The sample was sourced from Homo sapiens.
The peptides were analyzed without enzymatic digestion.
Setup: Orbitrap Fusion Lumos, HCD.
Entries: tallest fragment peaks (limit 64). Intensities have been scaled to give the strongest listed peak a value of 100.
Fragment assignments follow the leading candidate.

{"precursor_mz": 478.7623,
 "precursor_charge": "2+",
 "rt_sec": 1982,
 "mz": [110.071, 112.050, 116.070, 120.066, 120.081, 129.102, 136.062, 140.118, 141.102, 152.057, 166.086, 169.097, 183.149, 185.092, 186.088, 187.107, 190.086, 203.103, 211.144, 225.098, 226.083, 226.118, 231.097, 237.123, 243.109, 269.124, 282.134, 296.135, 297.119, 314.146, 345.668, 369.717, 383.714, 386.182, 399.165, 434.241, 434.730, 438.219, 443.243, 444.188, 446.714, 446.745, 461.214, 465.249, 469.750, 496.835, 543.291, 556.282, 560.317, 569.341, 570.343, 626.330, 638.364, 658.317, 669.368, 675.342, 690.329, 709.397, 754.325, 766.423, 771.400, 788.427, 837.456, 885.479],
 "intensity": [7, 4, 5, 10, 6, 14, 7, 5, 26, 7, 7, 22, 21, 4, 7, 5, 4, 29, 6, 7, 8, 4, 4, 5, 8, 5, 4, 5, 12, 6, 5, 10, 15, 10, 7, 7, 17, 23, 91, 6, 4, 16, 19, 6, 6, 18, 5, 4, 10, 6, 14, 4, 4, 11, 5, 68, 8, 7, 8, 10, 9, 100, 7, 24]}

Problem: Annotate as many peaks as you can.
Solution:
| m/z | ion |
|---|---|
| 120.07 | y1 +T |
| 560.32 | y5 |
| 675.34 | y6 +D |
| 788.43 | y7 +I |
| 885.48 | y8 +P |
| 443.24 | y8++ |
| 169.10 | b2 +AP |
| 709.40 | b7 |
| 837.46 | b8 +Q |
| 231.10 | y2-NH3 |
| 543.29 | y5-NH3 |
| 658.32 | y6-NH3 |
| 771.40 | y7-NH3 |
| 434.24 | y8-H2O++ |
| 434.73 | y8-NH3++ |
| 141.10 | a2 |
| 183.15 | int PI-CO |
| 186.09 | int GQ |
| 211.14 | int PI |
| 638.36 | int PIDRVG |

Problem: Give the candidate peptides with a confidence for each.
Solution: APIDRVGQT
Estimated confidence: high
Lower-ranked matches: n/a

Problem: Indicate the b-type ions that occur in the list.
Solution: b2, b7 and b8.

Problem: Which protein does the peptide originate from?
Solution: Heterogeneous nuclear ribonucleoprotein M (HNRNPM, P52272), residues 499 to 507.

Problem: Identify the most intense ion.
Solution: The ion observed at m/z 788.427 is y7. It represents the last 7 residues (IDRVGQT), charge 1+.

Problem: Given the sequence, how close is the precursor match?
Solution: Compared with the calculated m/z (478.7616), the error amounts to +1.4 ppm.